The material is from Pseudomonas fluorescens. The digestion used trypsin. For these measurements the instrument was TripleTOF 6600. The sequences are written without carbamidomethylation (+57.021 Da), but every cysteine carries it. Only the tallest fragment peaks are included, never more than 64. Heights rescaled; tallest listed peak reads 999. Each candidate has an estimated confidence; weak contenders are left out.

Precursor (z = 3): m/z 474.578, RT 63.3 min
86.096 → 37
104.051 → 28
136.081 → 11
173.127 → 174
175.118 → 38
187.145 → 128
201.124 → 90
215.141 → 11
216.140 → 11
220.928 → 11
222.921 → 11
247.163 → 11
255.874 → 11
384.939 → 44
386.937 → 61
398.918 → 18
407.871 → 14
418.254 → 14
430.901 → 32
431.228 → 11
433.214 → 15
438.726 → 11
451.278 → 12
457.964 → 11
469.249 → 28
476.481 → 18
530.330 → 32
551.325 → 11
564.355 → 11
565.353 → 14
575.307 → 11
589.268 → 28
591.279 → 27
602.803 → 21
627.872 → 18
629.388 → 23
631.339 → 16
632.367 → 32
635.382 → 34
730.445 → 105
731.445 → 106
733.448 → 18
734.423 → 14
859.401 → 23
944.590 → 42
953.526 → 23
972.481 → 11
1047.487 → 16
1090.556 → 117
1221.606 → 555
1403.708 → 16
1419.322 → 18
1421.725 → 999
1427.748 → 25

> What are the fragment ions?
86.096: imm. L/I; 104.051: imm. M; 173.127: a2; 175.118: y1; 201.124: b2; 407.871: y10 3+; 433.214: b4; 438.726: y7 2+; 591.279: y5; 602.803: y10-NH3 2+; 859.401: y7-NH3; 972.481: y8-NH3; 1090.556: y9; 1221.606: y10; 1421.725: p

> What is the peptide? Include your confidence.
SLMTLERPGFDR, probability 95%